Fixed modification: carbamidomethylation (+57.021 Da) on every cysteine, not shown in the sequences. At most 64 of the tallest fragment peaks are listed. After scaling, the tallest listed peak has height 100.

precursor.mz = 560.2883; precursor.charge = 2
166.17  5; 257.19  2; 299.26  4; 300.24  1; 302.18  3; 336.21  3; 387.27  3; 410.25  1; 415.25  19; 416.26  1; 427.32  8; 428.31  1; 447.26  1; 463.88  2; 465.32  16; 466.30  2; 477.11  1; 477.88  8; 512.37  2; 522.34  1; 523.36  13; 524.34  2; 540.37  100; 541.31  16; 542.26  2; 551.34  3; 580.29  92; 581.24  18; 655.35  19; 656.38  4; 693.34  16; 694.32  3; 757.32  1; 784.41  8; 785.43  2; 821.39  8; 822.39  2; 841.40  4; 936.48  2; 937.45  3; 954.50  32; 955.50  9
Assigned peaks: 166.17 y(1); 299.26 b(3); 336.21 y(3); 410.25 b(4)-NH3; 427.32 b(4); 428.31 b(4)+i; 465.32 y(4); 466.30 y(4)+i; 512.37 a(5); 522.34 b(5)-H2O; 523.36 b(5)-NH3; 524.34 b(5)-NH3+i; 540.37 b(5); 541.31 b(5)+i; 551.34 precursor-H2O^2; 580.29 y(5); 581.24 y(5)+i; 655.35 b(6); 656.38 b(6)+i; 693.34 y(6); 694.32 y(6)+i; 784.41 b(7); 785.43 b(7)+i; 821.39 y(7); 822.39 y(7)+i; 841.40 b(8); 936.48 b(9)-H2O; 937.45 b(9)-NH3; 954.50 b(9); 955.50 b(9)+i
Suggested sequence: GLQQLDEGLF (99%)
Modified residues: none
Calculated mass: 1118.5608 Da
Error: +1.1 ppm
Share of listed intensity explained: 90%
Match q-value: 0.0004
Species: Homo sapiens
Order taken from the database: G1-Q3

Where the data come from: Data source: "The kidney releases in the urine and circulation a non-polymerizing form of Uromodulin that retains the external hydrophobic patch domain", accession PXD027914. Sample organism: Homo sapiens. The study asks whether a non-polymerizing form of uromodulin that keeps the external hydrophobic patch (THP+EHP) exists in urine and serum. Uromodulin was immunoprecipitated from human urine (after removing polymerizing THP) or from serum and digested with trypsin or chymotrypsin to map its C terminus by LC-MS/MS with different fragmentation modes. Conditions of this sample: method: Orbitrap Fusion Lumos, chymotrypsin digest, CID. The proteins had been digested by chymotrypsin. Fragmented using CID. Fragment masses are of low resolution, good to about 0.5 m/z.